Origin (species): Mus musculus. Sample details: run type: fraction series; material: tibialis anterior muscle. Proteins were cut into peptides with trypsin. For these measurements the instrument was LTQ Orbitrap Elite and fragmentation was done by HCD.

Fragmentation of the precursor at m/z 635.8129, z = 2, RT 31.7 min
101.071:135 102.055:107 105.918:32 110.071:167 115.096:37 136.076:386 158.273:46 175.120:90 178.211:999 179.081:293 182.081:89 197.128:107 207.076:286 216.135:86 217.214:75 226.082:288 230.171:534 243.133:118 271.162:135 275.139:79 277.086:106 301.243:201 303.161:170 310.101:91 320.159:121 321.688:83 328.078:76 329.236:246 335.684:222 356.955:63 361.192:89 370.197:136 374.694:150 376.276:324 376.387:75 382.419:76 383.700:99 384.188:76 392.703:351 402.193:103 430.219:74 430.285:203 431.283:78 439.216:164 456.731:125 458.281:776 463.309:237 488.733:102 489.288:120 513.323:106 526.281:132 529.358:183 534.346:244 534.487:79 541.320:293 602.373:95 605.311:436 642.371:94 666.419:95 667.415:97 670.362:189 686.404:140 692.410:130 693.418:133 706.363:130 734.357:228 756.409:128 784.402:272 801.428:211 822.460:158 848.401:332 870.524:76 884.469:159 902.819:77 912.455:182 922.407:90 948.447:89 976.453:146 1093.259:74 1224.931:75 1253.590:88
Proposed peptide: (+229.16)-VEM(+15.99)ENQIY
Estimated confidence: very strong, 99%
Chemical formula: C52[13C]4H88N11[15N]O19S
Precursor error: -0.1 ppm
Intensity explained: 35%
From protein: Hexokinase-2 (Hk2, O08528)
Protein positions: 105-112
Order not shown by the fragments: none
Annotation: [(182.08, "y1"), (329.24, "b1"), (458.28, "b2"), (605.31, "b3"), (734.36, "b4"), (848.40, "b5"), (976.45, "b6"), (541.32, "b3-CH4SO"), (670.36, "b4-CH4SO"), (784.40, "b5-CH4SO"), (912.46, "b6-CH4SO"), (301.24, "a1"), (430.29, "a2"), (706.36, "a4"), (101.07, "immonium Q"), (102.06, "immonium E"), (136.08, "immonium Y"), (230.17, "intact tag")]